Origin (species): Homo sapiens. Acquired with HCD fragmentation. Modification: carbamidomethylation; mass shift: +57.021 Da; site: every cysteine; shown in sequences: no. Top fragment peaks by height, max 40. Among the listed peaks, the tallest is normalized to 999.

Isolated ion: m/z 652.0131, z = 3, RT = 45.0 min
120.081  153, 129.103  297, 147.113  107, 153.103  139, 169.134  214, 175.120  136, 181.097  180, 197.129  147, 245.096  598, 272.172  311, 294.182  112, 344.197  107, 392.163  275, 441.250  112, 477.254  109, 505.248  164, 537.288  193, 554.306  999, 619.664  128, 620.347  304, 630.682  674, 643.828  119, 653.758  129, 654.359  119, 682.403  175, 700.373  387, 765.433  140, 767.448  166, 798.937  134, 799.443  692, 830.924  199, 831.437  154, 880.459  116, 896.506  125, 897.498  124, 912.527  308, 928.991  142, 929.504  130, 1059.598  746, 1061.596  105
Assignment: PPVFVNLETQM[Oxidation]KPNAPR [firm]
Modified residues: oxidation on M11; Elemental formula: C87H140N24O25S; Organism: Homo sapiens
Peak labels: 554.306 -> y5+, 630.682 -> p-CH4SO+++, 272.172 -> y2+, 830.924 -> y14++, 537.288 -> y5-NH3+, 682.403 -> y6+, 767.448 -> b7+, 505.248 -> internal TQM[Oxidation]K, 120.081 -> immonium F, 928.991 -> y16++, 765.433 -> y7-CH4SO+, 175.120 -> y1+, 619.664 -> y16+++, 654.359 -> b6+, 880.459 -> y15++, 294.182 -> b3+, 441.250 -> b4+, 344.197 -> internal PVF